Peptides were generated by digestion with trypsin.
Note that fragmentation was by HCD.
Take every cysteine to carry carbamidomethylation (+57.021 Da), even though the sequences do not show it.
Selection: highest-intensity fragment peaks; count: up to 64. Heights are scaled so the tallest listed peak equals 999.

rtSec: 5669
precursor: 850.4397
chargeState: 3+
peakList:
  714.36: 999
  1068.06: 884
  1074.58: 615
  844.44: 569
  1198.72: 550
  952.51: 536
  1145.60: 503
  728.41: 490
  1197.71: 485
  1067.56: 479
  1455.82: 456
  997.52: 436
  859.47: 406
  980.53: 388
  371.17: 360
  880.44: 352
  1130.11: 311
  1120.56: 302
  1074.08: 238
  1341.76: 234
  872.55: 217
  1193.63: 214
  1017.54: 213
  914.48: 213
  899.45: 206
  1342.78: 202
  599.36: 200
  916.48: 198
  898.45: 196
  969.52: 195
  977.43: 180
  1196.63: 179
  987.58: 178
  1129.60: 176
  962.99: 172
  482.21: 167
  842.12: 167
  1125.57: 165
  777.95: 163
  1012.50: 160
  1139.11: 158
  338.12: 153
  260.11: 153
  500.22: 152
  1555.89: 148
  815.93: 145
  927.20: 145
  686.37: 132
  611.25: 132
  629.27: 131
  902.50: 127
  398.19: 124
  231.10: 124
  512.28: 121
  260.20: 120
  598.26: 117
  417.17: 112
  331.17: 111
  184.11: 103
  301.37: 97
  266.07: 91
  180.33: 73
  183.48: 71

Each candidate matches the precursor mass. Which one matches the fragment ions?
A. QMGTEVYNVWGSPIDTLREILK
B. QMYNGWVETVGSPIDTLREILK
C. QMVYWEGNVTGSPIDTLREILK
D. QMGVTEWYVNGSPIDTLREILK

Select D (QMGVTEWYVNGSPIDTLREILK). Tally of matched b and y ions: 9 for A, 8 for B, 8 for C and 14 for D.

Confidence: 0.99
Marked peaks: b2 at 260.11 | y2 at 260.20 | b4-H2O at 398.19 | internal-TEW at 417.17 | b5-NH3 at 500.22 | y10++ at 599.36 | y13++ at 728.41 | y14++ at 777.95 | parent-H2O+++ at 844.44 | y15++ at 859.47 | y7 at 872.55 | y16++ at 952.51 | b8-H2O at 977.43 | y8 at 987.58 | y18++ at 1067.56 | y18++ 13C at 1068.06 | y20++ at 1145.60 | y10 at 1197.71 | y10 13C at 1198.72 | y12 at 1341.76 | y13 at 1455.82